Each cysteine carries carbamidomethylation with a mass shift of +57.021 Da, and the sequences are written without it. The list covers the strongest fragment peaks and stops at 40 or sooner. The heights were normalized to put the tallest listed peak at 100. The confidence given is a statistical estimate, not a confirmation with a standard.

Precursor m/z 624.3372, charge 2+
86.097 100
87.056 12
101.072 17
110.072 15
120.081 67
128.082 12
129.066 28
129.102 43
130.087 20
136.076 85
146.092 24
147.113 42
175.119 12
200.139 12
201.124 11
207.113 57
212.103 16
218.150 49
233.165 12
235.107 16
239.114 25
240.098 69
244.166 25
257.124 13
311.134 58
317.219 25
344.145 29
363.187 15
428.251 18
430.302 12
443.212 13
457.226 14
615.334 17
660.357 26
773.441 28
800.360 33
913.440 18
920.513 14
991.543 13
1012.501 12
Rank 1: QQAFIDDIVAK
How sure: near certain, 99%
Modifications: none
Calculated monoisotopic mass: 1246.6558 Da
Precursor mass error: +3.3 ppm
Matched intensity: 69%
Neutral mass: 1246.660 Da
Explained peaks: 86.097 is imm. L/I, 101.072 is a1, 120.081 is imm. F, 129.102 is y1-H2O, 130.087 is y1-NH3, 147.113 is y1, 200.139 is y2-H2O, 201.124 is y2-NH3, 218.150 is y2, 239.114 is b2-H2O, 240.098 is b2-NH3, 257.124 is b2, 311.134 is b3-NH3, 317.219 is y3, 344.145 is internal IDD, 430.302 is y4, 443.212 is internal DDIV, 457.226 is internal IDDI, 615.334 is p-H2O++, 660.357 is y6, 773.441 is y7, 800.360 is b7-H2O, 913.440 is b8-H2O, 920.513 is y8, 991.543 is y9, 1012.501 is b9-H2O

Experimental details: Organisms in this study: Caenorhabditis elegans and Homo sapiens. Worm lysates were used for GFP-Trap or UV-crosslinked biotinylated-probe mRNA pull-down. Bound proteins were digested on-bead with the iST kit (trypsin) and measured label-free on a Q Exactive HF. The protease used was trypsin. The fragmentation method was HCD, and the measurements were made on Q Exactive HF.